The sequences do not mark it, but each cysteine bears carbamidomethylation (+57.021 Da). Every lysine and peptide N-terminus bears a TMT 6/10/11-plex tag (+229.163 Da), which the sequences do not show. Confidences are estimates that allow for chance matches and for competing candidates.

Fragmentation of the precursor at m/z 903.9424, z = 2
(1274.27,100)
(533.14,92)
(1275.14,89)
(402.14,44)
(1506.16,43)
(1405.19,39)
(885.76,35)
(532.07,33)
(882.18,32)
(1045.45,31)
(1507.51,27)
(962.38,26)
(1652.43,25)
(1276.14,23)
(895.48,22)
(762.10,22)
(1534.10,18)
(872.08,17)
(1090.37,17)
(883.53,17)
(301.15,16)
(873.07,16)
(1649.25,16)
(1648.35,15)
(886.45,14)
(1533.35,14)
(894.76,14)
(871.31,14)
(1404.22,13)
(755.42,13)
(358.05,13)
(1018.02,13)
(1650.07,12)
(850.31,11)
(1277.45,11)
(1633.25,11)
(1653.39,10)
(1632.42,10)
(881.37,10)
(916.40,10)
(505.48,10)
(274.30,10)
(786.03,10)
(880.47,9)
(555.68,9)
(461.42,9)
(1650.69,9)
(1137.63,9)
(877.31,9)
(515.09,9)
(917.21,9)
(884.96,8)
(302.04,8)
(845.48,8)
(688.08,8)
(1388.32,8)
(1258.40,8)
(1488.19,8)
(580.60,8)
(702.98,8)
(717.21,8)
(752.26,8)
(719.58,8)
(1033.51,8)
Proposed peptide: ATMPSGAAETEEEVR
Match confidence: very high
Also possible: none
PTMs: only the fixed ones
Theoretical neutral mass: 1805.8668 Da
Matched intensity: 47%
Bonds covered: 10 of 14
Species: Mus musculus
Observed mass: 1805.870 Da
Order not fixed by the main ion series: P4-S5, T10-E11, V14-R15
Peak identities:
(1274.27,100) y12
(533.14,92) b3
(1275.14,89) y12 iso1
(402.14,44) b2
(1506.16,43) n/a
(1405.19,39) y13
(885.76,35) n/a
(532.07,33) y4
(882.18,32) n/a
(1045.45,31) b9
(1507.51,27) n/a
(962.38,26) y8
(1652.43,25) n/a
(1276.14,23) n/a
(895.48,22) n/a
(762.10,22) y6
(1534.10,18) n/a
(872.08,17) n/a
(1090.37,17) y10
(883.53,17) n/a
(301.15,16) b1
(873.07,16) n/a
(1649.25,16) n/a
(1648.35,15) n/a
(886.45,14) n/a
(1533.35,14) n/a
(894.76,14) precursor-H2O++
(871.31,14) n/a
(1404.22,13) n/a
(755.42,13) n/a
(358.05,13) n/a
(1018.02,13) n/a
(1650.07,12) n/a
(850.31,11) n/a
(1277.45,11) n/a
(1633.25,11) n/a
(1653.39,10) n/a
(1632.42,10) n/a
(881.37,10) n/a
(916.40,10) b8
(505.48,10) n/a
(274.30,10) y2
(786.03,10) n/a
(880.47,9) n/a
(555.68,9) n/a
(461.42,9) n/a
(1650.69,9) n/a
(1137.63,9) n/a
(877.31,9) n/a
(515.09,9) b3-H2O or y4-NH3
(917.21,9) n/a
(884.96,8) n/a
(302.04,8) n/a
(845.48,8) b7
(688.08,8) n/a
(1388.32,8) n/a
(1258.40,8) n/a
(1488.19,8) n/a
(580.60,8) n/a
(702.98,8) n/a
(717.21,8) b5
(752.26,8) n/a
(719.58,8) n/a
(1033.51,8) y9

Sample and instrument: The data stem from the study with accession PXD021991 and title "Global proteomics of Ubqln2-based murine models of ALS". The study's record names Homo sapiens and Mus musculus. Sample conditions: material: hippocampus; tmt channels: Ubqln2 knockout and wild type littermates mixed; method: TMT10-plex SPS-MS3, Orbitrap Fusion; fraction: 6. Digestion protease: trypsin. Peptides were fragmented with CID. Fragment m/z values are accurate only to about 0.5.